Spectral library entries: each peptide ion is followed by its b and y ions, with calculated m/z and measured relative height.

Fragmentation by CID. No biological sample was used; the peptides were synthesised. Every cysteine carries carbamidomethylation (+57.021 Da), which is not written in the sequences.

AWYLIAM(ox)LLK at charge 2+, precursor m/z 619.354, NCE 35
258.124;370 [b2]
260.197;124 [y2]
296.180;1 [y5++]
352.722;3 [y6++]
373.281;126 [y3]
409.264;5 [y7++]
421.187;384 [b3]
490.796;81 [y8++]
520.316;356 [y4]
534.271;393 [b4]
583.836;89 [y9++]
591.353;890 [y5]
647.355;389 [b5]
704.438;666 [y6]
718.392;276 [b6]
817.522;605 [y7]
865.428;181 [b7]
978.512;399 [b8]
980.585;999 [y8]
1091.596;949 [b9]

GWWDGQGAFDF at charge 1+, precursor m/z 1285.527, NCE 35
428.182;9 [y3]
430.187;25 [b3]
499.219;44 [y4]
545.214;53 [b4]
556.240;44 [y5]
602.236;38 [b5]
684.299;105 [y6]
730.294;373 [b6]
741.320;377 [y7]
787.316;103 [b7]
856.347;251 [y8]
858.353;583 [b8]
1005.421;777 [b9]
1042.427;791 [y9]
1120.448;999 [b10]
1228.506;19 [y10]

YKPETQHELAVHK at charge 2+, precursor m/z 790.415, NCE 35
284.172;28 [y2]
292.166;31 [b2]
374.187;10 [b6++]
383.240;29 [y3]
417.235;27 [y7++]
454.277;12 [y4]
531.788;53 [y9++]
563.780;8 [b9++]
567.361;30 [y5]
599.299;21 [b10++]
619.309;10 [b5]
644.836;999 [y11++]
648.833;26 [b11++]
696.404;34 [y6]
717.362;213 [b12++]
747.367;29 [b6]
833.463;23 [y7]
884.426;24 [b7]
961.521;12 [y8]
1013.469;44 [b8]
1062.569;28 [y9]
1126.553;46 [b9]
1191.612;25 [y10]
1197.590;23 [b10]
1288.664;278 [y11]
1296.658;100 [b11]
1433.717;11 [b12]

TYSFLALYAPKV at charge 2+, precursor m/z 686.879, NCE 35
246.181;121 [y2]
265.118;158 [b2]
343.234;916 [y3]
352.150;44 [b3]
381.231;2 [y7++]
414.271;999 [y4]
437.773;6 [y8++]
499.219;22 [b4]
511.308;13 [y9++]
554.824;20 [y10++]
577.334;708 [y5]
612.303;130 [b5]
628.340;43 [b11++]
636.355;23 [y11++]
690.419;111 [y6]
761.456;644 [y7]
796.424;268 [b7]
874.540;277 [y8]
959.487;578 [b8]
1021.608;190 [y9]
1030.524;731 [b9]
1108.640;875 [y10]
1127.577;46 [b10]
1255.672;18 [b11]
1271.703;3 [y11]

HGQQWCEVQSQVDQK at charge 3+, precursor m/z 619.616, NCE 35
195.088;10 [b2]
195.603;10 [y3++]
226.106;15 [b4++]
245.137;8 [y4++]
275.171;146 [y2]
309.166;22 [y5++]
319.146;42 [b5++]
323.146;23 [b3]
352.682;81 [y6++]
390.198;494 [y3]
399.161;91 [b6++]
416.712;81 [y7++]
451.205;136 [b4]
463.682;215 [b7++]
466.246;114 [y8++]
489.267;330 [y4]
513.217;622 [b8++]
530.767;41 [y9++]
577.246;479 [b9++]
610.782;351 [y10++]
637.284;206 [b5]
684.791;316 [b11++]
703.822;45 [y11++]
704.357;673 [y6]
734.325;999 [b12++]
767.851;18 [y12++]
791.839;196 [b13++]
797.315;121 [b6]
831.881;17 [y13++]
832.416;479 [y7]
855.868;455 [b14++]
860.391;7 [y14++]
926.357;339 [b7]
931.484;69 [y8]
1025.426;202 [b8]
1060.527;57 [y9]
1153.484;72 [b9]
1220.558;9 [y10]
1240.516;11 [b10]
1368.575;10 [b11]

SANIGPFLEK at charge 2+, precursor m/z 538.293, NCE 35
159.076;17 [b2]
273.119;165 [b3]
276.155;35 [y2]
317.184;1 [y5++]
386.203;335 [b4]
389.239;24 [y3]
402.237;4 [y7++]
443.225;98 [b5]
459.258;371 [y8++]
494.777;17 [y9++]
633.361;215 [y5]
687.346;10 [b7]
690.382;999 [y6]
800.430;22 [b8]
803.466;135 [y7]
917.509;136 [y8]
929.473;24 [b9]

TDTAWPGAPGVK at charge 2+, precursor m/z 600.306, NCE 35
217.082;16 [b2]
246.181;1 [y2]
303.203;2 [y3]
313.187;2 [y7++]
318.130;24 [b3]
389.167;60 [b4]
400.255;126 [y4]
406.227;20 [y8++]
471.293;12 [y5]
492.269;41 [y10++]
528.314;33 [y6]
549.783;1 [y11++]
575.246;499 [b5]
625.367;999 [y7]
672.299;41 [b6]
729.320;6 [b7]
800.357;93 [b8]
811.446;233 [y8]
882.483;41 [y9]
897.410;2 [b9]
954.432;5 [b10]
983.531;35 [y10]
1053.500;20 [b11]
1098.558;1 [y11]

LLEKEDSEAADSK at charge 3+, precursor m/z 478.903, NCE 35
147.113;4 [y1]
175.090;1 [y3++]
210.608;2 [y4++]
227.175;237 [b2]
234.145;215 [y2]
246.127;24 [y5++]
307.181;4 [b5++]
310.648;6 [y6++]
349.172;43 [y3]
354.164;13 [y7++]
356.218;28 [b3]
364.695;17 [b6++]
408.211;39 [b7++]
411.677;1 [y8++]
420.209;151 [y4]
472.732;108 [b8++]
484.313;5 [b4]
491.246;267 [y5]
508.251;137 [b9++]
540.246;82 [y10++]
543.769;44 [b10++]
601.283;289 [b11++]
604.768;999 [y11++]
613.356;8 [b5]
620.289;56 [y6]
644.799;7 [b12++]
661.310;344 [y12++]
707.321;18 [y7]
728.383;34 [b6]
815.415;35 [b7]
822.348;7 [y8]
944.457;36 [b8]
951.390;6 [y9]
1015.494;6 [b9]
1079.485;1 [y10]

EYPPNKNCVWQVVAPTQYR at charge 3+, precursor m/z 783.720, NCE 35
233.624;1 [y3++]
284.148;5 [y4++]
293.113;16 [b2]
332.674;23 [y5++]
338.182;22 [y2]
365.182;3 [b6++]
368.193;27 [y6++]
390.166;2 [b3]
417.727;13 [y7++]
422.203;3 [b7++]
466.241;20 [y3]
467.261;6 [y8++]
502.219;14 [b8++]
531.291;35 [y9++]
551.753;16 [b9++]
567.289;22 [y4]
601.262;11 [b5]
624.330;71 [y10++]
644.793;67 [b10++]
664.341;882 [y5]
708.822;227 [b11++]
729.357;44 [b6]
735.378;726 [y6]
753.880;76 [y12++]
758.356;999 [b12++]
807.890;524 [b13++]
834.447;887 [y7]
843.400;822 [b7]
843.409;822 [b14++]
874.949;27 [y14++]
891.935;42 [b15++]
931.970;15 [y15++]
933.515;197 [y8]
942.459;23 [b16++]
980.497;78 [y16++]
1003.430;11 [b8]
1006.488;36 [b17++]
1061.574;79 [y9]
1088.020;28 [b18++]
1102.499;46 [b9]
1110.555;16 [y18++]
1247.653;30 [y10]
1288.578;26 [b10]
1346.722;2 [y11]
1515.705;3 [b12]
1614.773;4 [b13]
1685.810;7 [b14]

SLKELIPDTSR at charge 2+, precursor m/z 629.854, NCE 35
175.119;1 [y1]
201.123;4 [b2]
262.151;5 [y2]
286.176;2 [b5++]
288.143;3 [y5++]
329.218;38 [b3]
344.685;2 [y6++]
363.199;134 [y3]
391.245;1 [b7++]
401.227;3 [y7++]
458.261;184 [b4]
478.226;18 [y4]
499.282;4 [b9++]
529.796;583 [y9++]
571.345;224 [b5]
575.278;999 [y5]
586.338;27 [y10++]
684.429;534 [b6]
688.362;384 [y6]
781.482;11 [b7]
801.446;394 [y7]
896.509;78 [b8]
930.489;429 [y8]
997.556;4 [b9]
1058.584;37 [y9]
1084.589;11 [b10]
1171.668;1 [y10]

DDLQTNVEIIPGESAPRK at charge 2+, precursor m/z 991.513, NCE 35
303.214;1 [y2]
344.145;9 [b3]
400.267;21 [y3]
471.304;14 [y4]
472.204;8 [b4]
534.314;1 [y10++]
558.336;52 [y5]
573.251;16 [b5]
598.835;2 [y11++]
648.370;1 [y12++]
687.294;19 [b6]
687.378;19 [y6]
705.391;9 [y13++]
744.400;26 [y7]
755.915;35 [y14++]
786.363;73 [b7]
819.944;19 [y15++]
841.453;999 [y8]
876.486;114 [y16++]
915.405;43 [b8]
918.460;5 [b17++]
934.000;94 [y17++]
954.537;250 [y9]
1028.490;89 [b9]
1067.621;104 [y10]
1141.573;100 [b10]
1196.663;209 [y11]
1238.626;4 [b11]
1295.648;59 [b12]
1295.732;59 [y12]
1409.775;44 [y13]
1424.690;4 [b13]
1510.822;40 [y14]
1511.722;32 [b14]
1582.760;5 [b15]
1638.881;3 [y15]
1679.812;1 [b16]
1751.965;1 [y16]
1835.913;1 [b17]

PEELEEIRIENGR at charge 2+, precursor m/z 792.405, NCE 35
227.103;26 [b2]
232.140;7 [y2]
346.183;245 [y3]
356.145;149 [b3]
429.251;139 [y7++]
469.229;106 [b4]
475.226;101 [y4]
493.773;127 [y8++]
555.295;5 [b9++]
558.294;26 [y9++]
588.310;243 [y5]
598.272;70 [b5]
614.836;669 [y10++]
619.817;19 [b10++]
676.838;19 [b11++]
679.357;999 [y11++]
705.349;6 [b12++]
727.314;245 [b6]
743.878;82 [y12++]
744.411;62 [y6]
840.399;136 [b7]
857.495;255 [y7]
986.538;72 [y8]
996.500;137 [b8]
1109.584;52 [b9]
1115.580;11 [y9]
1228.664;13 [y10]
1238.626;394 [b10]
1352.669;56 [b11]
1357.707;14 [y11]
1409.691;73 [b12]
1486.750;3 [y12]

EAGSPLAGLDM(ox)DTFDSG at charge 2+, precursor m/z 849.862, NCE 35
258.108;2 [b3]
278.098;43 [y3]
345.140;84 [b4]
425.167;61 [y4]
442.193;31 [b5]
526.214;50 [y5]
555.277;356 [b6]
626.314;455 [b7]
641.241;118 [y6]
683.336;70 [b8]
788.277;169 [y7]
796.420;999 [b9]
903.304;694 [y8]
911.447;217 [b10]
1016.388;57 [y9]
1058.482;181 [b11]
1073.409;560 [y10]
1144.446;603 [y11]
1173.509;88 [b12]
1257.530;24 [y12]
1274.557;228 [b13]
1354.583;313 [y13]
1421.625;342 [b14]
1441.615;32 [y14]
1536.652;155 [b15]
1569.674;6 [y16]